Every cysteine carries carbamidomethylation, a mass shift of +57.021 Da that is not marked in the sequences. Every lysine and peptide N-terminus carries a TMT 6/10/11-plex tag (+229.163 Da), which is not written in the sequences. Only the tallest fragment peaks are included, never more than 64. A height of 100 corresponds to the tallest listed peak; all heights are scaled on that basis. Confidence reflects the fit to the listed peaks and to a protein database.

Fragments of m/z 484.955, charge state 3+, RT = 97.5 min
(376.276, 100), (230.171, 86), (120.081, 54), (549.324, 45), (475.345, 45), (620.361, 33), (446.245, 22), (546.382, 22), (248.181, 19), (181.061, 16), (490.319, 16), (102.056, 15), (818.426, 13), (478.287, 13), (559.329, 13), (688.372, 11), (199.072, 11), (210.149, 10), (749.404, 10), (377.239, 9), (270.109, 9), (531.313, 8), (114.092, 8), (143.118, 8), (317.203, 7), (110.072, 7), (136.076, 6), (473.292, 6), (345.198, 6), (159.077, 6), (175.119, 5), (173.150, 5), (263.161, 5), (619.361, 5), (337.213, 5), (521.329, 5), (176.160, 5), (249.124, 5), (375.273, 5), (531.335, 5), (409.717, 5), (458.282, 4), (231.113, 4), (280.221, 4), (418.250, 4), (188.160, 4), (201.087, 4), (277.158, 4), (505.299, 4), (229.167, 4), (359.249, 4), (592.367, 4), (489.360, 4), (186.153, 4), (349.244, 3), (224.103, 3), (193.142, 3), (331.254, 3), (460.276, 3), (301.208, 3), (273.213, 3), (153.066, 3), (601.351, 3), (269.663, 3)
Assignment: FTAAESAAVK
Certainty: 0.99
Also possible: -
Modified residues: only the fixed ones
Formula: C60[13C]8H111N13[15N]2O19
Explained intensity: 62%
Bonds covered: 8 of 9
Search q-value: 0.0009
Residues the ladder does not order: S6-A7
Explained peaks:
* 376.28 = y1+
* 475.35 = y2+
* 546.38 = y3+
* 377.24 = b1+
* 478.29 = b2+
* 549.32 = b3+
* 620.36 = b4+
* 749.40 = b5+
* 359.25 = y1-NH3+
* 460.28 = b2-H2O+
* 531.31 = b3-H2O+
* 818.43 = b6-H2O+
* 349.24 = a1+
* 521.33 = a3+
* 592.37 = a4+
* 159.08 = int(SA)
* 201.09 = int(AE)
* 102.06 = imm. E
* 120.08 = imm. F
* 230.17 = whole tag

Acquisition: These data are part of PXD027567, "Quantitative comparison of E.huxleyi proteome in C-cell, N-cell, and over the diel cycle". The sample was taken from Emiliania huxleyi. The peptides come from proteins digested with trypsin. Measured on Q Exactive HF (HCD).